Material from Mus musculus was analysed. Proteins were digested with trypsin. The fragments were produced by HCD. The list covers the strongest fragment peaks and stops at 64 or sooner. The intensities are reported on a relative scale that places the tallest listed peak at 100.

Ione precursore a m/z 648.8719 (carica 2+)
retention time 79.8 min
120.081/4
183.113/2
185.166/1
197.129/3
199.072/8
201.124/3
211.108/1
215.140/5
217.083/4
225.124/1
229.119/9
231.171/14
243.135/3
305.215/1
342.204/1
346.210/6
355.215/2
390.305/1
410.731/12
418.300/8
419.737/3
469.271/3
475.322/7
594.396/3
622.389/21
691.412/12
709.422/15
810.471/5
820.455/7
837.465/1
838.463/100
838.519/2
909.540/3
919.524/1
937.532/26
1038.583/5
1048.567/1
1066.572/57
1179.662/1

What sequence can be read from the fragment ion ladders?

Since the precursor at m/z 648.8719 has charge 2+, its neutral mass is 1295.729 Da.

b series read N-terminus first; origin at a proton (1.007):
b1 418.300: +417.293 = L/I with the terminal +304.21
b2 475.322: +57.022 = G
b3 622.389: +147.067 = F
b4 709.422: +87.033 = S
b5 838.463: +129.041 = E
b6 937.532: +99.069 = V
b7 1066.572: +129.040 = E
b8 1179.662: +113.090 = L/I
The last b ion falls 99.06 short of MH+ minus water, which corresponds to V

We match the spectrum to (+304.21)-LGFSEVELV, calculated mass 1295.730 Da. The steps do not tell L from I, so the letters chosen there are not shown by the ladders.

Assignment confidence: 99%
Fragment annotation: 120.081 is immonium F, 199.072 is int SE-H2O, 201.124 is int EV-CO, 211.108 is int EV-H2O, 215.140 is int EL-CO, 217.083 is int SE, 225.124 is int EL-H2O, 229.119 is int EV, 231.171 is y(2)+, 243.135 is int EL, 305.215 is tag ion, 342.204 is y(3)-H2O+, 390.305 is a(1)+, 418.300 is b(1)+, 475.322 is b(2)+, 594.396 is a(3)+, 622.389 is b(3)+, 691.412 is b(4)-H2O+, 709.422 is b(4)+, 810.471 is a(5)+, 820.455 is b(5)-H2O+, 838.463 is b(5)+, 909.540 is a(6)+, 919.524 is b(6)-H2O+, 937.532 is b(6)+, 1038.583 is a(7)+, 1048.567 is b(7)-H2O+, 1066.572 is b(7)+, 1179.662 is b(8)+